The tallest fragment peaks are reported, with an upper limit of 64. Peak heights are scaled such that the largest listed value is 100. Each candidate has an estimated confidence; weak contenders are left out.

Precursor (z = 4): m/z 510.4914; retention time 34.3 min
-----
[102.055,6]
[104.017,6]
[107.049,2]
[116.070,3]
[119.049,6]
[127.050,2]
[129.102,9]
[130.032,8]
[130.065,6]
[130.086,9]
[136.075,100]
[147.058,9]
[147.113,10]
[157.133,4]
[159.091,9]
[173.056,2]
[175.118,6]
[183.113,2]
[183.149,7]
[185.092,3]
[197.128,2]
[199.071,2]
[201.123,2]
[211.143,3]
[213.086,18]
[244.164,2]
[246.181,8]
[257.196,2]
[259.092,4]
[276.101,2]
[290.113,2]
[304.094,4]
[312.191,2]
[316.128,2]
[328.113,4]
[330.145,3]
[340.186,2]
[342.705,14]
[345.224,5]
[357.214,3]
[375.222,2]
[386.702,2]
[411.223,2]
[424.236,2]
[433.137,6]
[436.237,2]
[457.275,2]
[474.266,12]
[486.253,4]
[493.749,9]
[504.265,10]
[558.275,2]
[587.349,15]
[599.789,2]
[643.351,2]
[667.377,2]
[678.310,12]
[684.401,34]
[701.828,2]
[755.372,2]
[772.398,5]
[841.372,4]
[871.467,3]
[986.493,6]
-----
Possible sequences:
1. KKAEWEVDPDYC(pam)EEVK: 90%
Elemental formula: C90H135N21O31S; Calculated monoisotopic mass: 2037.9354 Da; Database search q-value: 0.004; Neutral mass: 2037.936 Da; Order not shown by the fragments: A3-E4, P9-D10
Matched peaks: 102.055 imm. E; 129.102 b2^2; 130.086 y1-NH3; 136.075 imm. Y; 147.113 y1; 159.091 imm. W; 185.092 int(DP-CO); 213.086 int(DP); 246.181 y2; 257.196 b2; 259.092 int(EE); 276.101 int(C(pam)E-CO); 304.094 int(C(pam)E); 316.128 int(EW); 328.113 int(DPD); 357.214 y3-H2O; 375.222 y3; 386.702 b6^2; 433.137 int(C(pam)EE); 436.237 b7^2; 457.275 b4; 486.253 y4-H2O; 493.749 b8^2; 504.265 y4; 599.789 b10^2; 643.351 b5; 678.310 y5; 755.372 b6-NH3; 772.398 b6; 841.372 y6; 871.467 b7; 986.493 b8

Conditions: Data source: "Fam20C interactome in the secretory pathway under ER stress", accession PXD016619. Sample: Homo sapiens. Sample conditions: strain: HepG2; material: cells; genotype: FLAG-tagged Fam20C overexpression; extract: anti-FLAG immunoprecipitation, in-gel digest. Digestion protease: trypsin. Spectra from Q Exactive, fragmentation method HCD.